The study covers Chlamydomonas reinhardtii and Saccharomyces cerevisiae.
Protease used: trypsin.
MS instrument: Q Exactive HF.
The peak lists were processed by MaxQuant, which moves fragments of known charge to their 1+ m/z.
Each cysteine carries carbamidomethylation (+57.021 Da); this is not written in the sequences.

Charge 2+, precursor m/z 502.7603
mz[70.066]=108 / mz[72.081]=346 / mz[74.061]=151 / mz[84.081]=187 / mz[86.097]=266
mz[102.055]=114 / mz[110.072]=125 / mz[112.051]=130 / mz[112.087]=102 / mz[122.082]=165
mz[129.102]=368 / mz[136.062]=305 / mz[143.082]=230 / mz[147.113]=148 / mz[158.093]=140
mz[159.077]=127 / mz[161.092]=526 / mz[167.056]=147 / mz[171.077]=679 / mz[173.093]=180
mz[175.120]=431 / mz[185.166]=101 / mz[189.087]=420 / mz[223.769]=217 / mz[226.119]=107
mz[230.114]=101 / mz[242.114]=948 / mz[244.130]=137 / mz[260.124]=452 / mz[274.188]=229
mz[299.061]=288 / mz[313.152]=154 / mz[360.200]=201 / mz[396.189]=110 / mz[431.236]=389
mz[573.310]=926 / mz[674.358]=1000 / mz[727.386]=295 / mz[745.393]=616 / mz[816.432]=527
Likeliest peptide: TSAATAAAANR (confidence 99%)
PTMs: none
Formula: C39H69N15O16
Calculated monoisotopic mass: 1003.5047 Da
Error: +1.4 ppm
Share of listed intensity explained: 72%
Cleavages seen: 7 of 10
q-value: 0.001
Observed mass: 1003.506 Da
Fragment matches: a1 74.061; Imm-R-NH3 112.087; int AA 143.082; y1-NH3 158.093; int SA 159.077; a2 161.092; b2-H2O 171.077; int AT 173.093; y1 175.120; b2 189.087; int AAT-H2O 226.119; int SAA 230.114; b3-H2O 242.114; int AAT 244.130; b3 260.124; b4-H2O 313.152; y3 360.200; y4 431.236; y6 573.310; y7 674.358; y8-H2O 727.386; y8 745.393; y9 816.432